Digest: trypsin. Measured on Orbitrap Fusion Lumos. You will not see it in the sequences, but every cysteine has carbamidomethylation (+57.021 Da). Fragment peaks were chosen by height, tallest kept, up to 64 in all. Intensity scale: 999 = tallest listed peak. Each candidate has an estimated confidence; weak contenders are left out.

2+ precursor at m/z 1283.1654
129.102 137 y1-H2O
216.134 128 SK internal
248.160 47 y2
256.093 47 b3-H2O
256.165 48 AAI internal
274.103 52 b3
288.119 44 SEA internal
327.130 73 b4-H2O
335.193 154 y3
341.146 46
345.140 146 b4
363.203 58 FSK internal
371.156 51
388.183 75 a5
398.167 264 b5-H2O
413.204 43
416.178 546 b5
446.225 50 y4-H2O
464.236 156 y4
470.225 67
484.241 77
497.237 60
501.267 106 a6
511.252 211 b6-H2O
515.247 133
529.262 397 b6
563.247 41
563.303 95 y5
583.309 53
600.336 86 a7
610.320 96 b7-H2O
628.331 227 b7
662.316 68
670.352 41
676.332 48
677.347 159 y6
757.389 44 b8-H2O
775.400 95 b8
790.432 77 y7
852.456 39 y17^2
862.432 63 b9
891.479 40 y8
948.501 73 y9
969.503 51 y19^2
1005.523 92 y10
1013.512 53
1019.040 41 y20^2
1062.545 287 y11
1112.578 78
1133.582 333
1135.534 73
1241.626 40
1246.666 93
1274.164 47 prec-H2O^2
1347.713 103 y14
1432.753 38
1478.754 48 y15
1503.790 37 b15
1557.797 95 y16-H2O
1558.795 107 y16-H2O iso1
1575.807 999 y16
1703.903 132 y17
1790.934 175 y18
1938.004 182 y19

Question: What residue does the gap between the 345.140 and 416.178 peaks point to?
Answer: Peak-to-peak difference 71.038; matches alanine (A), residue mass 71.037.

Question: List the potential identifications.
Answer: GSEAAIVFSKPMAITGGGTLNVESTK (confidence 99%)

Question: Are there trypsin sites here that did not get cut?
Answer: No.